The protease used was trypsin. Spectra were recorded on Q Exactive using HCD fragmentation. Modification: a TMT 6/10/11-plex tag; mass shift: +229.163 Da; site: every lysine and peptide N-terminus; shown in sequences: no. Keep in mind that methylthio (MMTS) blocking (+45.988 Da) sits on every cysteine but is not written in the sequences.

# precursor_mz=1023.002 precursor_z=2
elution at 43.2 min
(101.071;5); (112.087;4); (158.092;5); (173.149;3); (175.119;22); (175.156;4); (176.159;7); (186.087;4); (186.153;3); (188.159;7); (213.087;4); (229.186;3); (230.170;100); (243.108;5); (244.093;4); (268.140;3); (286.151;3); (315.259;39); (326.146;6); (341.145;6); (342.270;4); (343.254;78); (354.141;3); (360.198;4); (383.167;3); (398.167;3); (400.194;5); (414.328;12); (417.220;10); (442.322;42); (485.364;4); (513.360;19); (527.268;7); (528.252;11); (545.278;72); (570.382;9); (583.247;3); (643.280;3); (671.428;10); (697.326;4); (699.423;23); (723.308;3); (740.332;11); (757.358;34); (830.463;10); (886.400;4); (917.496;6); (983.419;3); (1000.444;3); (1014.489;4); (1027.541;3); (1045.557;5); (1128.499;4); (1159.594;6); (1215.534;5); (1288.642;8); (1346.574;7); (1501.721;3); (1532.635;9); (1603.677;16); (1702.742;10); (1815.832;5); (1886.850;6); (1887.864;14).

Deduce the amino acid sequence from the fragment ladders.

In neutral form, the 2+ precursor at m/z 1023.002 has a mass of 2043.989 Da.

y series, C-terminal end first, starting from the mass of water plus a proton (19.018):
y1 175.119: +156.101 = R
y3 360.198: +185.079 = maybe A + N, or G + Q; order not shown
y4 417.220: +57.022 = G
y5 545.278: +128.058 = Q
y7 757.358: +212.080 = maybe D + P; order not shown
y8 886.400: +129.042 = E
y9 1000.444: +114.044 = N
y10 1128.499: +128.055 = Q
y11 1215.534: +87.035 = S
y12 1346.574: +131.040 = M
y ion 1532.635: +186.061 = maybe W, or A + D, or E + G; order not shown
y ion 1603.677: +71.042 = A
y ion 1702.742: +99.065 = V
From the last y ion up to MH+: 342.25 = L/I with the terminal +229.16

With a proton (1.007) as the starting point, the b ladder from the N-terminus reads:
b1 343.254: +342.247 = L/I with the terminal +229.16
b2 442.322: +99.068 = V
b3 513.360: +71.038 = A
b4 570.382: +57.022 = G
b5 699.423: +129.041 = E
b6 830.463: +131.040 = M
b7 917.496: +87.033 = S
b8 1045.557: +128.061 = Q
b9 1159.594: +114.037 = N
b10 1288.642: +129.048 = E

These steps get as far as LVAGEMSQNE(212.080 Da)QG(185.079 Da)R, leaving the gaps open. L = Leu or Ile.

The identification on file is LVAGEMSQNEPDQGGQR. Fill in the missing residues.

212.080: PD, 212.080 by calculation
185.079: GQ, 185.080 by calculation
The whole peptide comes to 2043.985 Da, against 2043.989 measured.

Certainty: firm
Peaks accounted for:
101.071  Imm-Q
112.087  Imm-R-17
158.092  y1-17
175.119  y1
186.087  int QG
213.087  int PD
230.170  tag ion
243.108  int QN
244.093  int NE
286.151  y2-17
315.259  a1
341.145  int NEP
343.254  b1
360.198  y3
398.167  int PDQG
400.194  y4-17
414.328  a2
417.220  y4
442.322  b2
485.364  a3
513.360  b3
528.252  y5-17
545.278  y5
570.382  b4
583.247  int PDQGGQ
643.280  y6-17
671.428  a5
699.423  b5
740.332  y7-17
757.358  y7
830.463  b6
886.400  y8
917.496  b7
983.419  y9-17
1000.444  y9
1014.489  precursor-17^2
1027.541  b8-18
1045.557  b8
1128.499  y10
1159.594  b9
1215.534  y11
1288.642  b10
1346.574  y12
1532.635  y14
1603.677  y15
1702.742  y16